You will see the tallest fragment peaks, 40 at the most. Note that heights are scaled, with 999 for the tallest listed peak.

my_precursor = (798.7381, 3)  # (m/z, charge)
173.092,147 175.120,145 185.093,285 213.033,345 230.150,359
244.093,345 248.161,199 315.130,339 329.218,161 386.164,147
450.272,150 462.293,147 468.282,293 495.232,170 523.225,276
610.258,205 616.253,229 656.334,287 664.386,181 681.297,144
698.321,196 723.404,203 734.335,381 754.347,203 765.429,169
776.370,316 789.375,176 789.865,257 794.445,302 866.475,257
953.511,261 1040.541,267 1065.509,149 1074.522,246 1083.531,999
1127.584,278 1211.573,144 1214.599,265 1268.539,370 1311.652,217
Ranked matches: {"KPLEPSAASSDPSSSSTTTTTITK": 0.99}
PTMs: none; Formula: C99H168N26O42; Matched intensity: 52%; Backbone bonds with an ion: 13 of 23; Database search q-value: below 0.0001; Organism: Caenorhabditis elegans; Observed mass: 2393.192 Da; Order taken from the database: K1-E4, P5-A7, S9-D11, T21-I22, T23-K24
Ion assignments: internal PS (185.09); y2-H2O (230.15); y2 (248.16); b4-H2O (450.27); y4 (462.29); b4 (468.28); y13^2+ (656.33); y6 (664.39); b7 (723.40); y7 (765.43); b8 (794.45); y8 (866.48); y9 (953.51); y10 (1040.54); b11-H2O (1065.51); b11 (1083.53); y11 (1127.58); y12 (1214.60); y13 (1311.65)

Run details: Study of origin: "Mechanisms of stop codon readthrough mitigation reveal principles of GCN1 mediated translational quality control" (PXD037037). Species listed for the study: Caenorhabditis elegans and Homo sapiens. Enzymatic digestion was performed using trypsin. Recorded with HCD fragmentation (instrument: Q Exactive HF).